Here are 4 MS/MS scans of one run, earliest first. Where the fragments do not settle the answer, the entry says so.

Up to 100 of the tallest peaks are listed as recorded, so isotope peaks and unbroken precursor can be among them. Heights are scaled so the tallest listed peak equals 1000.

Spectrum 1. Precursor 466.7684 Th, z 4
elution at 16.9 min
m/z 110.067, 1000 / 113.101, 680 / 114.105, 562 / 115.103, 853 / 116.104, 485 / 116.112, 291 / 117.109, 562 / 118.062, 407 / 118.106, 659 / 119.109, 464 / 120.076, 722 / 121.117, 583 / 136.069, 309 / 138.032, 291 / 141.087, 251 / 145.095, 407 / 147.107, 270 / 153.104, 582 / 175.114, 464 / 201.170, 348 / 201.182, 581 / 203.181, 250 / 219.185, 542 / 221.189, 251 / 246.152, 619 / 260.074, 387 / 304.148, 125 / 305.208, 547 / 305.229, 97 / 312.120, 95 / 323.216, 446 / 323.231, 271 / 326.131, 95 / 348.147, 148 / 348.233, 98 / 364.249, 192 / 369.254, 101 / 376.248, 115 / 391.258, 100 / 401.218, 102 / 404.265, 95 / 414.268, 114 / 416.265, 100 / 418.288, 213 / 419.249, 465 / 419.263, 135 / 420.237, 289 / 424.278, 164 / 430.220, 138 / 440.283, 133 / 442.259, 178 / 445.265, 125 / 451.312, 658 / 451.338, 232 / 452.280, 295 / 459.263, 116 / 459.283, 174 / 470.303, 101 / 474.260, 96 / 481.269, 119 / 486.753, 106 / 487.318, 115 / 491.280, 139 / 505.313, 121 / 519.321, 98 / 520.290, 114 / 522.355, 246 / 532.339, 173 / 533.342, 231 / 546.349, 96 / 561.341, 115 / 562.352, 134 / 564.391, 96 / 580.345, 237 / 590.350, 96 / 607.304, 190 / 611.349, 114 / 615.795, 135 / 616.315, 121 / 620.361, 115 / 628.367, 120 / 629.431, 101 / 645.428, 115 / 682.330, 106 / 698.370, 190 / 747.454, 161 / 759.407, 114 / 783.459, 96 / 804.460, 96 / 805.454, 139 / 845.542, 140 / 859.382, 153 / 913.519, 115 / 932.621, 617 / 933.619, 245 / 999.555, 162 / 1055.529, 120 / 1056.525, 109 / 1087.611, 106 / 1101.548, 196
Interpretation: [iTRAQ8plex]-GGLLVFEYNDK[iTRAQ8plex] selected as M+1
Chance of being right: 0.55
Identified fragments: 451.312 = y(1) +K[iTRAQ8plex] | 486.753 = y(5) 2+ | 419.249 = b(2) +[iTRAQ8plex]-GG | 532.339 = b(3) +L | 645.428 = b(4) +L | 1101.548 = y(6)-H2O | 391.258 = a(2) | 305.208 = tag ion | 114.105 = reporter | 115.103 = reporter | 116.104 = reporter | 116.112 = reporter | 117.109 = reporter | 118.106 = reporter | 119.109 = reporter | 121.117 = reporter | 533.342 = b(3) iso1

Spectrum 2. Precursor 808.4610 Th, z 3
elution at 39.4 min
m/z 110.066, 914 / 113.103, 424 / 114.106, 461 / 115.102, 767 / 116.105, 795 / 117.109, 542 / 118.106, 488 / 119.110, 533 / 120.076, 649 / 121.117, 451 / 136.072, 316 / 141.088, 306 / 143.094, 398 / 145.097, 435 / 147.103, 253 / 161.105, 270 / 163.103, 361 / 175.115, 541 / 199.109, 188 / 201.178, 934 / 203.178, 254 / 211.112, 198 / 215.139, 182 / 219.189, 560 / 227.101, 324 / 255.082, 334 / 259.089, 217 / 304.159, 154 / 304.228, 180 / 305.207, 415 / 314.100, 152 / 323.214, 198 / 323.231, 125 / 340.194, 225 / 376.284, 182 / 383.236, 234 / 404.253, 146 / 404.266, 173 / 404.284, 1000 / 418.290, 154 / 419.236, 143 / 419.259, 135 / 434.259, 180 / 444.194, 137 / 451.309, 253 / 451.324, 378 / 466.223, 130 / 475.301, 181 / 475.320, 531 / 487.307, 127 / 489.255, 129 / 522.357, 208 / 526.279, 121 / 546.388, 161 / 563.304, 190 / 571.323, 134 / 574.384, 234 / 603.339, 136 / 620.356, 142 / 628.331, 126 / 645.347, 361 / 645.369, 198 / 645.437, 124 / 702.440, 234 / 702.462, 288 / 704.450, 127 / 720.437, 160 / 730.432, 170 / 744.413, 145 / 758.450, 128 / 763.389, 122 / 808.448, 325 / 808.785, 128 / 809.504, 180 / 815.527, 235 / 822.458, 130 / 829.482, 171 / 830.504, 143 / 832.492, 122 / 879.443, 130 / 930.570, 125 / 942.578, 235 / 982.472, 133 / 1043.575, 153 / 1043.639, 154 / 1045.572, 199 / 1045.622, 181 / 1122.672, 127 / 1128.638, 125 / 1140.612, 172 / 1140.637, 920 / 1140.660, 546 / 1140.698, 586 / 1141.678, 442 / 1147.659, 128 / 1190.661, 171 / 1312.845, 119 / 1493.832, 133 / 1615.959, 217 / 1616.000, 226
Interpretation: [iTRAQ8plex]-VAVQLN[Deamidated]DTHPTLAIPELMR
Chance of being right: 0.70
Other possibilities: [iTRAQ8plex]-VAVQLNDTHPTLAIPELMR selected as M+1 (0.25)
Deamidation and a 13C precursor both add about 1 Da.
Identified fragments, assuming the first: 419.236 = y(3) +LMR | 645.347 = y(5) +PE | 1043.575 = y(9) | 1140.637 = y(10) +P | 404.284 = b(1) +[iTRAQ8plex]-V | 475.320 = b(2) +A | 574.384 = b(3) +V | 702.440 = b(4) +Q | 815.527 = b(5) +L | 930.570 = b(6) +N[Deamidated] | 1045.572 = b(7) +D | 1128.638 = b(8)-H2O | 376.284 = a(1) | 546.388 = a(3) | 808.448 = prec 3+ | 113.103 = reporter | 114.106 = reporter | 115.102 = reporter | 116.105 = reporter | 117.109 = reporter | 118.106 = reporter | 119.110 = reporter | 121.117 = reporter | 808.785 = prec 3+ iso1

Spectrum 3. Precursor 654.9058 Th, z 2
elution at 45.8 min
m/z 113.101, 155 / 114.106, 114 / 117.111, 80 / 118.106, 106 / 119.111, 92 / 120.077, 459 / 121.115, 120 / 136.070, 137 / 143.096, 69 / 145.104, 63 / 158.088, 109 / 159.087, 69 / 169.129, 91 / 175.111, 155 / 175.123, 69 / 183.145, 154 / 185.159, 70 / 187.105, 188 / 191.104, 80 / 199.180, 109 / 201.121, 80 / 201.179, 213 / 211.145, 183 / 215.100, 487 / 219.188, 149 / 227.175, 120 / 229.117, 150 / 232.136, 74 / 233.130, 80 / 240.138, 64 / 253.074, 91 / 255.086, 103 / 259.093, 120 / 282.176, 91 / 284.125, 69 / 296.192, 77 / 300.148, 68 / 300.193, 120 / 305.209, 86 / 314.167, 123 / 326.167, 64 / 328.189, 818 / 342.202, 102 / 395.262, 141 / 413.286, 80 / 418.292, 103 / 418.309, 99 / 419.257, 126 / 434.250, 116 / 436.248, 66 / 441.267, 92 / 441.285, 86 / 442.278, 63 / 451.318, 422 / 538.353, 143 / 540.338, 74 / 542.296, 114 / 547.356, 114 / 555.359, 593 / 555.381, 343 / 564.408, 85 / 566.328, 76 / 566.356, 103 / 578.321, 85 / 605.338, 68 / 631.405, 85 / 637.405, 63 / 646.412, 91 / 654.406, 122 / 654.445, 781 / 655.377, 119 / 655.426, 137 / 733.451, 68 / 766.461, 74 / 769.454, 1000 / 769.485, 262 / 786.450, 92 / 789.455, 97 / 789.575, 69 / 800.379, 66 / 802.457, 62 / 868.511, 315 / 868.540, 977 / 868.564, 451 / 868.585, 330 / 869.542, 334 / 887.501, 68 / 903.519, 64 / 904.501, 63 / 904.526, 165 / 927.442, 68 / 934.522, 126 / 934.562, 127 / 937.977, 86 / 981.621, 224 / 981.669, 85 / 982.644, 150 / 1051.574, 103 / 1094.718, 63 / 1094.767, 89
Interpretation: VDLIVDVPILGR
Chance of being right: 0.99
Modified residues: none | Formula: C60H105N15O17 | Precursor mass error: +12.0 ppm | Bond coverage: 6 of 11 | Residues the ladder does not order: V1-D2, D6-V7, P8-L10, G11-R12
Identified fragments: 232.136 = y(2) +GR | 555.359 = y(5) +PIL | 769.454 = y(7) +DV | 868.511 = y(8) +V | 981.621 = y(9) +I | 215.100 = b(2) +VD | 328.189 = b(3) +L | 441.267 = b(4) +I | 540.338 = b(5) +V | 441.285 = y(4)-NH3 | 637.405 = y(6)-NH3 | 187.105 = a(2) | 300.193 = a(3) | 314.167 = VDV internal | 342.202 = DLI internal | 113.101 = reporter | 114.106 = reporter | 117.111 = reporter | 118.106 = reporter | 119.111 = reporter | 121.115 = reporter

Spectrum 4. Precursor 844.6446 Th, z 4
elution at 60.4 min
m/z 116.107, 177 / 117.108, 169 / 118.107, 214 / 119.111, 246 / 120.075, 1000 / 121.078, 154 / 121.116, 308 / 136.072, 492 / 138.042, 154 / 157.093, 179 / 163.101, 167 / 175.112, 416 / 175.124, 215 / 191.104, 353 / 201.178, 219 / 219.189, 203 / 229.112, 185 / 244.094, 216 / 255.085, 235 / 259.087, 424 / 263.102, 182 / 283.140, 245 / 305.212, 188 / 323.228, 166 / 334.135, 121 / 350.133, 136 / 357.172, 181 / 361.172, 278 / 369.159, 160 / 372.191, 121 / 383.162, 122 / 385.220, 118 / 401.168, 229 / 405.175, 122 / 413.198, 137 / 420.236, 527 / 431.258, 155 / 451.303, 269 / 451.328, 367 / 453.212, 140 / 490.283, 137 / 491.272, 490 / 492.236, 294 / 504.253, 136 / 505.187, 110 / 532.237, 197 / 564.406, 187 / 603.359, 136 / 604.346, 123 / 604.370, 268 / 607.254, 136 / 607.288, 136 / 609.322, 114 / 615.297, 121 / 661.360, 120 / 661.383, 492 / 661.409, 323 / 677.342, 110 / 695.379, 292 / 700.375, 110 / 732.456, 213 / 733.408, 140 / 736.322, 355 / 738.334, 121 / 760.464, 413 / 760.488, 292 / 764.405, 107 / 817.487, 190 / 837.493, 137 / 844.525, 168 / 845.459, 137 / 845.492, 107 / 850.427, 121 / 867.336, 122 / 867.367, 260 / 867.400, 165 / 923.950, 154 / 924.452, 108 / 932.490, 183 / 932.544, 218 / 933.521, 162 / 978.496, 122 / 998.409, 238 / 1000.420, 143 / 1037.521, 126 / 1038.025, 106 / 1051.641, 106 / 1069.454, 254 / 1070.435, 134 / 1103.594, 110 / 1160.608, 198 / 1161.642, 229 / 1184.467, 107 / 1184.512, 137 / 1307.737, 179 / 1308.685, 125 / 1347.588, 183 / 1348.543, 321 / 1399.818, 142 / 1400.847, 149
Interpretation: [iTRAQ8plex]-DALGVGDLDFVSC[Carbamidomethyl]SSTVYDAMMEDWMR selected as M+1
Chance of being right: 0.99
Modified residues: an iTRAQ 8-plex tag on the N-terminus and carbamidomethylation on C13 | Formula: C137[13C]7H220N35[15N]O49S4 | Bond coverage: 13 of 26 | Protein match: Carboxypeptidase (Ahy_B08g094020, A0A444Y7W6) | Residues the ladder does not order: L8-D9, F10-Y18, D19-M21, W25-R27
Identified fragments: 492.236 = y(3) +WMR | 607.254 = y(4) +D | 736.322 = y(5) +E | 867.336 = y(6) +M | 1184.467 = y(9) +DAM | 420.236 = b(1) +[iTRAQ8plex]-D | 491.272 = b(2) +A | 604.370 = b(3) +L | 661.383 = b(4) +G | 760.464 = b(5) +V | 817.487 = b(6) +G | 932.490 = b(7) +D | 1160.608 = b(9) +LD | 1348.543 = y(23)-H2O 2+ | 732.456 = a(5) | 350.133 = YDA internal | 401.168 = GDLD internal | 305.212 = tag ion | 116.107 = reporter | 117.108 = reporter | 118.107 = reporter | 119.111 = reporter | 121.116 = reporter

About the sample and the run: Sampled organism(s): Arachis hypogaea. Sample conditions: run type: fraction series; material: shell; extract: high-pH reversed-phase peptide fraction; itraq channels: mixed treatment conditions. Enzyme: trypsin. Instrument = TripleTOF 5600.